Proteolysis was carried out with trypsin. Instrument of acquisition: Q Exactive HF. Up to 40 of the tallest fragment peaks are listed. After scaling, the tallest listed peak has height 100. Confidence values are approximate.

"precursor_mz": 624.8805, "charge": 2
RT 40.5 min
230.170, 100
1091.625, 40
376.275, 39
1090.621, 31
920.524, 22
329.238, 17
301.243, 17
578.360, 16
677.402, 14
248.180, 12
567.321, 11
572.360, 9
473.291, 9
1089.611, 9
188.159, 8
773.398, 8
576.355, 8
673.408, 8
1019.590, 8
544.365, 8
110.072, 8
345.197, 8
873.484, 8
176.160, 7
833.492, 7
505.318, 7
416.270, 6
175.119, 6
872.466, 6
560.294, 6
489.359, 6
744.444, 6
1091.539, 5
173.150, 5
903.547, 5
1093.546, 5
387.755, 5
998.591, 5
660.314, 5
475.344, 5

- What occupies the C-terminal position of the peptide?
  K, lysine.

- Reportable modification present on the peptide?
  Yes, as follows: a TMT 6/10/11-plex tag on the N-terminus and a TMT 6/10/11-plex tag on K8.

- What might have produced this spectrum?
  (tmt)-VSGVTAEK(tmt)
Certainty: 0.99

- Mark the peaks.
  230.170 = tag ion; 301.243 = a1; 329.238 = b1; 376.275 = y1; 416.270 = b2; 473.291 = b3; 505.318 = y2; 544.365 = a4; 572.360 = b4; 576.355 = y3; 673.408 = b5; 677.402 = y4; 744.444 = b6; 833.492 = y6; 873.484 = b7; 920.524 = y7

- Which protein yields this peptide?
  Titin (TTN, A0A5F5PKC5), residues 25701 to 25708.

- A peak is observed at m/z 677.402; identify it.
  It is y4 at m/z 677.402: the last 4 residues (TAEK), charge 1+.

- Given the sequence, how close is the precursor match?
  Calculated m/z 624.8818 implies an error of -2.1 ppm.